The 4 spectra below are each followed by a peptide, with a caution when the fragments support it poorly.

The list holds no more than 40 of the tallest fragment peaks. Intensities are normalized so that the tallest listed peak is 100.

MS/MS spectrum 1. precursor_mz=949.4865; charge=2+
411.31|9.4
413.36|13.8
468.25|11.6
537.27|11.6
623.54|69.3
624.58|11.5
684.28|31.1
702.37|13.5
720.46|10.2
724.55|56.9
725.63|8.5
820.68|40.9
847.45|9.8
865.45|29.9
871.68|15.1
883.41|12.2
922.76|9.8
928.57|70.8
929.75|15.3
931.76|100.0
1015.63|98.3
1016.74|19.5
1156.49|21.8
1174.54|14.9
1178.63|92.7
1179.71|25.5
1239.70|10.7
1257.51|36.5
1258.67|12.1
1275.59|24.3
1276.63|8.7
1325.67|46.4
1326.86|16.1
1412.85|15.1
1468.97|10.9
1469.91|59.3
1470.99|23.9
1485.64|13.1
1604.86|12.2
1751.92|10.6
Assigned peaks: 411.31 b4-H2O, 413.36 y3, 468.25 b5-H2O, 623.54 y5, 624.58 y5+i, 702.37 b7-H2O, 720.46 b7, 724.55 y6, 725.63 y6+i, 820.68 y15²⁺, 865.45 b8-H2O, 871.68 y7, 883.41 b8, 928.57 y8, 929.75 y8+i, 1015.63 y9, 1016.74 y9+i, 1156.49 b11-H2O, 1174.54 b11, 1178.63 y10, 1179.71 y10+i, 1257.51 b12-H2O, 1258.67 b12-H2O+i, 1275.59 b12, 1276.63 b12+i, 1325.67 y11, 1326.86 y11+i, 1412.85 y12, 1469.91 y13, 1470.99 y13+i, 1485.64 b14, 1751.92 y16-NH3
Leading candidate: EEGIGSFYSGFTPILFK(+6)
Conf.: 99%
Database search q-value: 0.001

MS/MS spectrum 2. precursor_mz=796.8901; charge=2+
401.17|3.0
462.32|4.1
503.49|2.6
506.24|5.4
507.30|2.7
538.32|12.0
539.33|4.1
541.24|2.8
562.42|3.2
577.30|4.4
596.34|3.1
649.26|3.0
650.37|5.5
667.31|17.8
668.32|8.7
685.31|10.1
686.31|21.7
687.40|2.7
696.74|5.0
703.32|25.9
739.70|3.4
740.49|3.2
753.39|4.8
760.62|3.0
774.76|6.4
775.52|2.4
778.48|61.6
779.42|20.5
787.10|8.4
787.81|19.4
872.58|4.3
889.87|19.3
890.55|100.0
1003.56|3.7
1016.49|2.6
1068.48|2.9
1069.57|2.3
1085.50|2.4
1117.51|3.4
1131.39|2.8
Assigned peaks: 685.31 b7-H2O, 686.31 b7-NH3, 687.40 b7-NH3+i, 703.32 b7, 787.81 parent-H2O²⁺, 872.58 y8-H2O, 890.55 y8, 1003.56 y9, 1117.51 y10
Leading candidate: AESTSNIPPLDGEEK(+6)
Conf.: 85%
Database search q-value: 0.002

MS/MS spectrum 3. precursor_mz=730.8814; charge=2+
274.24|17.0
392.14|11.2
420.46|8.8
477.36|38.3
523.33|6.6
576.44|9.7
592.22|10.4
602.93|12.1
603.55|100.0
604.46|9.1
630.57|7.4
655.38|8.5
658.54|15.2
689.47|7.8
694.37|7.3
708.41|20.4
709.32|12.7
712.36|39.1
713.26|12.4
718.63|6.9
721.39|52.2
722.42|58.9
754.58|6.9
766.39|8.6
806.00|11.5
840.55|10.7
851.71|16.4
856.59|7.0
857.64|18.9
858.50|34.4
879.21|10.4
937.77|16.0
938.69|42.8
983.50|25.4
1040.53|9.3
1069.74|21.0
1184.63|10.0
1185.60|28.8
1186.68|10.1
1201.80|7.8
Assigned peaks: 392.14 b3, 523.33 b4, 592.22 y10²⁺ or b5-H2O, 851.71 y7, 938.69 y8, 1069.74 y9
Leading candidate: YDIMSELPAFIR(+6)
Conf.: 80%

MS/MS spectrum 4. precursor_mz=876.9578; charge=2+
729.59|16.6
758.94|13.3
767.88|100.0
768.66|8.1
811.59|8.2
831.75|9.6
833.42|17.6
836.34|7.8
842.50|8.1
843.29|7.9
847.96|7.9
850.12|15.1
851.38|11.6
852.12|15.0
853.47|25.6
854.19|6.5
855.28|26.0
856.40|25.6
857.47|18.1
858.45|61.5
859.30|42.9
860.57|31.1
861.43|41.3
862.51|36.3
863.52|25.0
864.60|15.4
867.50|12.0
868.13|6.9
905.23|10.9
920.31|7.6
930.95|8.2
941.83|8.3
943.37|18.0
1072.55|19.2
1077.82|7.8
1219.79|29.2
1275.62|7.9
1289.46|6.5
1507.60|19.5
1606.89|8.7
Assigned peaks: 729.59 y6, 758.94 y13-H2O²⁺, 767.88 y13²⁺, 811.59 y14²⁺, 842.50 y7, 868.13 parent-H2O²⁺, 943.37 y8, 1072.55 y9, 1219.79 y10, 1275.62 b11
Leading candidate: MSPSMFETINHLIVK(+6)
Conf.: 99%
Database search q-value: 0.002

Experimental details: Species sampled: Saccharomyces cerevisiae. Alpha-factor G1 arrest, one synchronized cycle with stable isotope amino acid pulse labelling of new proteins, separation of mother and daughter cells, protein fractionation into up to 24 fractions, LC-MS/MS on LTQ Orbitrap. enzyme=trypsin. Recorded on LTQ Orbitrap. MS2 resolution: low (0.5 m/z tolerance).